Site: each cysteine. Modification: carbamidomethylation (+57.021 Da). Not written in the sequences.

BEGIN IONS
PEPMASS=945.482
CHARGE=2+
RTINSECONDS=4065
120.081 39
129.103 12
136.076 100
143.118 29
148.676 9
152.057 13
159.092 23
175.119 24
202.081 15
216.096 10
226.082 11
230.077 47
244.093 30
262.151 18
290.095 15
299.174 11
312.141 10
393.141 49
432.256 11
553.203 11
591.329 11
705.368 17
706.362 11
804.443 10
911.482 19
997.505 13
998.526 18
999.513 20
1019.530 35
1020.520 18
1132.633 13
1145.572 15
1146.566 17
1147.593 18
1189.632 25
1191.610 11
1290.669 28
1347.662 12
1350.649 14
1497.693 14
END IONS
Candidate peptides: {"GIQDWTGINTVCLGLSR": 0.99}
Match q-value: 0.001
Stretches of unproven order: G1-Q3, D4-W5, N9-T10, C12-L13, G14-L15
Peak assignments: 175.119 y1 +R; 262.151 y2 +S; 432.256 y4 +GL; 705.368 y6 +CL; 804.443 y7 +V; 1019.530 y9 +NT; 1132.633 y10 +I; 1189.632 y11 +G; 1290.669 y12 +T; 299.174 b3 +GIQ; 1497.693 b14-H2O; 143.118 a2; 159.092 Imm-W

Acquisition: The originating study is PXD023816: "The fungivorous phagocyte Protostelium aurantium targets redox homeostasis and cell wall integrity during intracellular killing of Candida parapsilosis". The study's record names Lodderomyces parapsilosis and Planoprotostelium fungivorum. Conditions of this sample: material: amoeba trophozoite cytoplasmic granules; medium: 2 mM phosphate buffer with Candida parapsilosis as food; extract: 2% acetic acid extract of membrane pellet, 10 kDa concentrated. Proteolysis: trypsin. The instrument used was Q Exactive HF.